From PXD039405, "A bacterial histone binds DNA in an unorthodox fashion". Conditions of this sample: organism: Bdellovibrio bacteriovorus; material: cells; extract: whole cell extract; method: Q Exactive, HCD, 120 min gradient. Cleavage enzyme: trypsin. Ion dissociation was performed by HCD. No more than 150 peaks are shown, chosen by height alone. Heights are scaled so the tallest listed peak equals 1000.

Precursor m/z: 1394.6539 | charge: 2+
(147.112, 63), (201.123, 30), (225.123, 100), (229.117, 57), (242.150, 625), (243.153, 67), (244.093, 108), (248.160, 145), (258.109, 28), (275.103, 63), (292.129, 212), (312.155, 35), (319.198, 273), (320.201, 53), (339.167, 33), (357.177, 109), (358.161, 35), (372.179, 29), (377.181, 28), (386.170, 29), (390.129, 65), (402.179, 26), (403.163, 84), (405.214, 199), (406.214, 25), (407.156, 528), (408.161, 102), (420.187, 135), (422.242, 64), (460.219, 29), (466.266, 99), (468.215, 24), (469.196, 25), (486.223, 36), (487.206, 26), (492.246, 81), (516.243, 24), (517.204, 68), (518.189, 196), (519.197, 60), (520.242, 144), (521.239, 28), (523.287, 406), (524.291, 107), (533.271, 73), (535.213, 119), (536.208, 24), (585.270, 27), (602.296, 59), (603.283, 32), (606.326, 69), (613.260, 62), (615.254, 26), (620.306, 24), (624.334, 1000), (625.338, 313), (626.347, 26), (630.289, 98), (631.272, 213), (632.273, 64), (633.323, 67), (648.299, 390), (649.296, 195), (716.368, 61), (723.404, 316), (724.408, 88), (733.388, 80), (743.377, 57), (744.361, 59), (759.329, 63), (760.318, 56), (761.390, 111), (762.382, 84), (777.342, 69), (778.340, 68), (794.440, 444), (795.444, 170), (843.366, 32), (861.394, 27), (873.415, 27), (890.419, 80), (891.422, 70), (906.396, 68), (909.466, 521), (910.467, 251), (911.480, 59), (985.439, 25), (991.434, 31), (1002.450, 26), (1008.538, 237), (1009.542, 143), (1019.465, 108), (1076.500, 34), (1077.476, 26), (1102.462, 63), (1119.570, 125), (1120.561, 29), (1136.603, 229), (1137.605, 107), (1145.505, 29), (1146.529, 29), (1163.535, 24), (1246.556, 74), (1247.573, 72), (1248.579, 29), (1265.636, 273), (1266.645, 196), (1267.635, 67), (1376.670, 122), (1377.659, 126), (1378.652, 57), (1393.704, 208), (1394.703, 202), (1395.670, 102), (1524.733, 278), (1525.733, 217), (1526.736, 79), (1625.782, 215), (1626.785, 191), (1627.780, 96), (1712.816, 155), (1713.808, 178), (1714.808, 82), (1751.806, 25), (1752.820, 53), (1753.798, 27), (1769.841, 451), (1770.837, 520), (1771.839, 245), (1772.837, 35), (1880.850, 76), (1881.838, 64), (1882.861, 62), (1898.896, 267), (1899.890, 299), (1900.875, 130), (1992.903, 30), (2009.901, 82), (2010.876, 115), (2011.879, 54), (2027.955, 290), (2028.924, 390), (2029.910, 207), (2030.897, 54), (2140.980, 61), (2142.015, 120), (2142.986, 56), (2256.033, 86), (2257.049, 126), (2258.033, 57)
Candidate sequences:
#1 IQYQDIEEGSTMQEQVDAVTGFATK - confident
PTMs: none
Calculated mass: 2787.2909 Da
Share of listed intensity explained: 74%
Bonds covered: 22 of 24
Protein's organism: Bdellovibrio bacteriovorus
Measured neutral mass: 2787.293 Da
Explained peaks: {"147.112": "y1", "201.123": "int. VT", "225.123": "b2-NH3", "229.117": "int. DI", "242.150": "b2", "243.153": "b2 13C", "244.093": "int. QD", "248.160": "y2", "258.109": "int. QE", "292.129": "int. QY", "319.198": "y3", "320.201": "y3 13C", "357.177": "int. QDI", "358.161": "int. DIE", "372.179": "int. IEE", "377.181": "int. TGFA", "386.170": "int. QEQ", "405.214": "b3", "406.214": "b3 13C", "407.156": "int. YQD", "408.161": "int. YQD 13C", "420.187": "int. QYQ", "466.266": "y4", "486.223": "int. QDIE", "487.206": "int. DIEE", "516.243": "b4-NH3", "517.204": "int. MQEQ", "520.242": "int. YQDI", "523.287": "y5", "524.291": "y5 13C", "533.271": "b4", "535.213": "int. QYQD", "606.326": "y6-H2O", "620.306": "a5", "624.334": "y6", "625.338": "y6 13C", "630.289": "b5-H2O", "631.272": "b5-NH3", "632.273": "b5-NH3 13C", "633.323": "y12²⁺", "648.299": "b5", "723.404": "y7", "724.408": "y7 13C", "733.388": "a6", "743.377": "b6-H2O", "744.361": "b6-NH3", "761.390": "b6", "794.440": "y8", "795.444": "y8 13C", "890.419": "b7", "891.422": "b7 13C", "909.466": "y9", "910.467": "y9 13C", "1002.450": "b8-NH3", "1008.538": "y10", "1009.542": "y10 13C", "1019.465": "b8", "1119.570": "y11-NH3", "1136.603": "y11", "1137.605": "y11 13C", "1145.505": "b10-H2O", "1246.556": "b11-H2O", "1265.636": "y12", "1266.645": "y12 13C", "1376.670": "y13-NH3", "1524.733": "y14", "1525.733": "y14 13C", "1526.736": "y14 13C2", "1625.782": "y15", "1626.785": "y15 13C", "1627.780": "y15 13C2", "1712.816": "y16", "1713.808": "y16 13C", "1714.808": "y16 13C2", "1752.820": "y17-NH3", "1769.841": "y17", "1770.837": "y17 13C", "1771.839": "y17 13C2", "1772.837": "y17 13C3", "1898.896": "y18", "1899.890": "y18 13C", "2009.901": "y19-H2O", "2256.033": "y21", "2257.049": "y21 13C"}